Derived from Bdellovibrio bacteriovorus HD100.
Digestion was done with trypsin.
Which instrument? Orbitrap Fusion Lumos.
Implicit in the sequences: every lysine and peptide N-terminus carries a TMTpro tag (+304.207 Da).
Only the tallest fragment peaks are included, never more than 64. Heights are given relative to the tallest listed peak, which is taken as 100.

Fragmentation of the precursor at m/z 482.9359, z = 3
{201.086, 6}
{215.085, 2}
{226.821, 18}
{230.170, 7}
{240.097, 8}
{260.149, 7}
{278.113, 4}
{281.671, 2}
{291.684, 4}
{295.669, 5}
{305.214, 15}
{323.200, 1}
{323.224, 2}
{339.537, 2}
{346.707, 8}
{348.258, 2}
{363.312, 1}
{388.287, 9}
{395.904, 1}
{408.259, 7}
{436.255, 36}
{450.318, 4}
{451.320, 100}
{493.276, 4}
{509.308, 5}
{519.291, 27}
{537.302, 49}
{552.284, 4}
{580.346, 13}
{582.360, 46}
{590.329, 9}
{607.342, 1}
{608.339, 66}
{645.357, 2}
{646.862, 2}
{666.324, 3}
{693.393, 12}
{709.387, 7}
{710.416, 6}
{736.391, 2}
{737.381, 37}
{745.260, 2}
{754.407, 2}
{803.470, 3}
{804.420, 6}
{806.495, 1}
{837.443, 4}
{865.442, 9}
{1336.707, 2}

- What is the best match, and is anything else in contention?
  MTAEQMK
Match probability: 0.99

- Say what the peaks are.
  201.086: internal AE
291.684: y2 2+
305.214: cleaved tag
408.259: a1
436.255: b1
451.320: y1
509.308: a2
519.291: b2-H2O
537.302: b2
580.346: a3
582.360: y2
590.329: b3-H2O
608.339: b3
693.393: y3-NH3
709.387: a4
710.416: y3
737.381: b4
837.443: a5
865.442: b5